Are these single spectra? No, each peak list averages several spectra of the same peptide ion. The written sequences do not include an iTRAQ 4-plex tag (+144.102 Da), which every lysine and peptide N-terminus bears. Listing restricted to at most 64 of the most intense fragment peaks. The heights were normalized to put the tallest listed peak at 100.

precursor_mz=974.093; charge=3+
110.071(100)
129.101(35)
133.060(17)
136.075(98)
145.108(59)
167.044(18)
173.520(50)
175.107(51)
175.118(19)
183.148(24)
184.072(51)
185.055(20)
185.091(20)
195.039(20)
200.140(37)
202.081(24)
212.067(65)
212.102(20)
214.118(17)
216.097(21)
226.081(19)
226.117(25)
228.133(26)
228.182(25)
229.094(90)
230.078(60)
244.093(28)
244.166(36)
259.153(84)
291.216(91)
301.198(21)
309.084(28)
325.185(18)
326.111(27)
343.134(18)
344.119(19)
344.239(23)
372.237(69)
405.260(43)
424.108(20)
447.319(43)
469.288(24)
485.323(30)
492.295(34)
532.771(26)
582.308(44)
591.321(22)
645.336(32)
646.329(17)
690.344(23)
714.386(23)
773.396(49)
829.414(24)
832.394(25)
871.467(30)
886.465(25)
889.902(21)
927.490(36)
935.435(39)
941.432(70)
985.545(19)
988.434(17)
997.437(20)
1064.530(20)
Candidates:
  NILNDDGSS(ph)DGNDTDVHSMFDRK, 0.60
  NILNDDGS(ph)SDGNDTDVHSMFDRK, 0.35
The peaks do not settle the modification site.
Fragment matches, taking the likeliest candidate:
291.22	y1
447.32	y2
927.49	y6
1064.53	y7
532.77	y7++
582.31	y8++
690.34	y10++
259.15	b1
372.24	b2
485.32	b3
714.39	b5
829.41	b6
886.47	b7
344.24	a2
941.43	precursor-H3PO4+++
110.07	imm(H)
145.11	whole tag

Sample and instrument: The sample analysed here came from Plasmodium falciparum. Fragmentation type: HCD.